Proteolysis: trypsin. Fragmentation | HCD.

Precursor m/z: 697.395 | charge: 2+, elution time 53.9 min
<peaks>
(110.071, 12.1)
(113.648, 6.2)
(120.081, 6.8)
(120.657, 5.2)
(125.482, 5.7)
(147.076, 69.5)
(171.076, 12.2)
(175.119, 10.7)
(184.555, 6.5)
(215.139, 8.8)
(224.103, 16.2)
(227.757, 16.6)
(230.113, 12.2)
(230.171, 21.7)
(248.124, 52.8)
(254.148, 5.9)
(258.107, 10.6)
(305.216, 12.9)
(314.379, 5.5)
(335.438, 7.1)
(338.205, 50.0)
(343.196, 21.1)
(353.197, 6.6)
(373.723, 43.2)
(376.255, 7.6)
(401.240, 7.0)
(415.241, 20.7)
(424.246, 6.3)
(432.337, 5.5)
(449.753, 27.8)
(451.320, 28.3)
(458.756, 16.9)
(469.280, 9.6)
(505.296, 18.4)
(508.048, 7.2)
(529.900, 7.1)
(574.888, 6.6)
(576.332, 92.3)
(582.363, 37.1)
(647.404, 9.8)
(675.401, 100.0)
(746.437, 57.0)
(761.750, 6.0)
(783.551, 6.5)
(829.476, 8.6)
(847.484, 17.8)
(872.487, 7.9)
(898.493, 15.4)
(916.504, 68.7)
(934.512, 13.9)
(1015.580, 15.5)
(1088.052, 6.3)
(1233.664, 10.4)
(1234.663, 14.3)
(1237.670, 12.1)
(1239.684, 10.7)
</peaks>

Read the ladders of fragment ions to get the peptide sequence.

The precursor's neutral mass is 1392.775 Da, given m/z 697.395 and charge 2+.

Here is the b series, read from the N-terminus and starting from a proton (1.007):
b1 376.255: +375.248 = A with the terminal +304.21
b2 505.296: +129.041 = E
b3 576.332: +71.036 = A
b4 675.401: +99.069 = V
b5 746.437: +71.036 = A
b6 847.484: +101.047 = T
b7 934.512: +87.028 = S
MH+ - H2O - last b ion: 441.26 = a gap that this step does not resolve

These singly charged ions give only part of the sequence: (+304.21)-AEAVATS[441.26 Da].

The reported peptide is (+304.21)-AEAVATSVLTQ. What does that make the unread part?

VLTQ weighs 441.259, for the gap of 441.26.
Total: 1392.778 Da calculated, 1392.775 Da from the precursor.

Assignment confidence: 99%
Assignments: 147.08 (y(1)), 248.12 (y(2)), 376.26 (b(1)), 505.30 (b(2)), 576.33 (b(3)), 675.40 (b(4)), 746.44 (b(5)), 847.48 (b(6)), 934.51 (b(7)), 230.11 (y(2)-H2O), 343.20 (y(3)-H2O), 829.48 (b(6)-H2O), 916.50 (b(7)-H2O), 1015.58 (b(8)-H2O), 647.40 (a(4)), 215.14 (int. LT), 401.24 (int. TSVL), 305.22 (tag ion)